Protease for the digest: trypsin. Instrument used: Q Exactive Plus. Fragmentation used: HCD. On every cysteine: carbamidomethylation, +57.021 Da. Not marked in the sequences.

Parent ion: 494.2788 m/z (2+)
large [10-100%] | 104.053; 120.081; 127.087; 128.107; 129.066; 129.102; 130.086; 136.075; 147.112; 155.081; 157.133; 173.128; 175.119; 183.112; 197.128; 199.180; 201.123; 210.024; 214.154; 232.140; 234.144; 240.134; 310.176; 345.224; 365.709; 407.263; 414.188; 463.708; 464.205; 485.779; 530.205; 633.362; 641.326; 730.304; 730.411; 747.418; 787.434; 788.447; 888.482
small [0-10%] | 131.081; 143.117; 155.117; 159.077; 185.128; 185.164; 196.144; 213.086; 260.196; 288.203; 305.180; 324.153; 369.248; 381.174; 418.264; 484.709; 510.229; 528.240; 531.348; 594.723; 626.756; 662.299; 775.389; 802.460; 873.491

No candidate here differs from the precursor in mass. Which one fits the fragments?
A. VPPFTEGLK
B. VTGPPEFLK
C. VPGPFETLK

Answer: B
Matched b and y ions stand at 4 for A, 9 for B and 4 for C.

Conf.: confident
What each peak is: {"Imm-F": 120.081, "internal GP-CO": 127.087, "y1-H2O": 129.102, "y1-NH3": 130.086, "internal TG-CO": 131.081, "y1": 147.112, "internal GP": 155.081, "internal TG": 159.077, "a2": 173.128, "b2-H2O": 183.112, "b2": 201.123, "b3-H2O": 240.134, "y2": 260.196, "internal PPE": 324.153, "y6²⁺": 365.709, "internal GPPE": 381.174, "y3": 407.263, "y5": 633.362, "y6": 730.411, "y7": 787.434, "y8": 888.482}